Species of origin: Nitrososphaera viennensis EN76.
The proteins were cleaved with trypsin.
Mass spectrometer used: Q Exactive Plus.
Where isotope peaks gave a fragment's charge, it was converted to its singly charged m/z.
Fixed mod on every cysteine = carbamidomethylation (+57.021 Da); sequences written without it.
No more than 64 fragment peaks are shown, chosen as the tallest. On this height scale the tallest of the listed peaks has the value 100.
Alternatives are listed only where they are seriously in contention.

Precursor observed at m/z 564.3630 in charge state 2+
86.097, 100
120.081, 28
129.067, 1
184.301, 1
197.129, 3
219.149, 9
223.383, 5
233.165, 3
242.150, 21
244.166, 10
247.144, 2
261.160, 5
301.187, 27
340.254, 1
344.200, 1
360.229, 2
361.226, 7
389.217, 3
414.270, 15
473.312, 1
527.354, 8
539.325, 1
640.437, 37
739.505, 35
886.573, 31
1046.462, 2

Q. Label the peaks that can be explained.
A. 86.10 Imm-L/I; 640.44 y6; 739.51 y7; 886.57 y8; 120.08 Imm-F; 301.19 y3; 242.15 b3; 414.27 y4; 244.17 y2; 219.15 internal FV-CO; 527.35 y5; 361.23 a4; 261.16 internal LF; 233.17 internal LF-CO; 389.22 b4; 247.14 internal FV; 360.23 internal LFV; 129.07 b2; 473.31 internal LFVL

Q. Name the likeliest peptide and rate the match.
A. AGLFVLIIGPK
Match probability: 0.99

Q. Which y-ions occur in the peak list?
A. y2, y3, y4, y5, y6, y7 and y8.

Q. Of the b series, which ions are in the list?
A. b2, b3 and b4.

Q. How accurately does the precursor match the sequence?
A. Calc. m/z 564.3630, error 0.0 ppm.

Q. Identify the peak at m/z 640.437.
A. The identity of the m/z 640.437 peak is y6: the last 6 residues (LIIGPK), charge 1+.